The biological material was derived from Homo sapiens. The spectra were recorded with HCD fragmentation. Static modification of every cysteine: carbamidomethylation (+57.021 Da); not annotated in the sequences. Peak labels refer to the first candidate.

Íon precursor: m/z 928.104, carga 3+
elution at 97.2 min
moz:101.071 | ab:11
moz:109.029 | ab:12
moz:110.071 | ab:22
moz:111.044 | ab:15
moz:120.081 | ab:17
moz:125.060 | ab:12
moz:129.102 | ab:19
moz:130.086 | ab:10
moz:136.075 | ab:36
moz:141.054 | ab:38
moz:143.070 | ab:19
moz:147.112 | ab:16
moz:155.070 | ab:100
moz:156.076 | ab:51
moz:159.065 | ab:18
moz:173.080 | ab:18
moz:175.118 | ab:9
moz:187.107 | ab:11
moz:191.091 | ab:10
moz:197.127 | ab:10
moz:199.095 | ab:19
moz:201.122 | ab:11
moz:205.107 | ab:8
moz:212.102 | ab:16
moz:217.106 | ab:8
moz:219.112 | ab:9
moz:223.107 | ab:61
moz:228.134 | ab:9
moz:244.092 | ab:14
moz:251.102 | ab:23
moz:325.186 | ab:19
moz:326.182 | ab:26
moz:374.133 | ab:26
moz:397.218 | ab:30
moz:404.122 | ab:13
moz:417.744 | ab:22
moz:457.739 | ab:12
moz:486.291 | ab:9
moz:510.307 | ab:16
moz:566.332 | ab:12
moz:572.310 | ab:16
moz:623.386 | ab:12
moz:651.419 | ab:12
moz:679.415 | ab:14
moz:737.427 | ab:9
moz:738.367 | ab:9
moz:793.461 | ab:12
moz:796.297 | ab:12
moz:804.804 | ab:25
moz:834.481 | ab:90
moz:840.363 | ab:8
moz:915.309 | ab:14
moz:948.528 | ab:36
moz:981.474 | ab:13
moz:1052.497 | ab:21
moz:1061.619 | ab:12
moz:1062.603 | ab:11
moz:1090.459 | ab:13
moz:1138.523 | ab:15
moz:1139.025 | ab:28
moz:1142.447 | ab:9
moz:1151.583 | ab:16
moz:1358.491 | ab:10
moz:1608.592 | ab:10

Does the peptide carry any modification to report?
Nope.

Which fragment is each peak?
y1 +H (156.076), y3 +GI (326.182), y4 +A (397.218), y5 +L (510.307), y6 +L (623.386), y7 +N (737.427), y8 +P (834.481), y8++ (417.744), y9 +N (948.528), b2 +SY (251.102), b9 (1090.459), b13 (1608.592), b13++ (804.804), b13-NH3++ (796.297), a2 (223.107), internal NP (212.102), internal NL (228.134), internal EN (244.092), internal LNP (325.186), internal DCQ (404.122), internal PNLLAG (566.332), imm(Q) (101.071), imm(H) (110.071), imm(Y) (136.075)

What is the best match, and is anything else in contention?
SYSENLCHVDCQDLLNPNLLAGIH (0.99)

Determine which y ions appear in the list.
y1, y3, y4, y5, y6, y7, y8 and y9.

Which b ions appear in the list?
b2, b9 and b13.

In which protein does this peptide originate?
Lysozyme-like protein 6 (LYZL6, O75951), residues 88 to 111.

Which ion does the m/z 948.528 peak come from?
The peak at m/z 948.528 belongs to y9, i.e. the last 9 residues (NPNLLAGIH), charge 1+.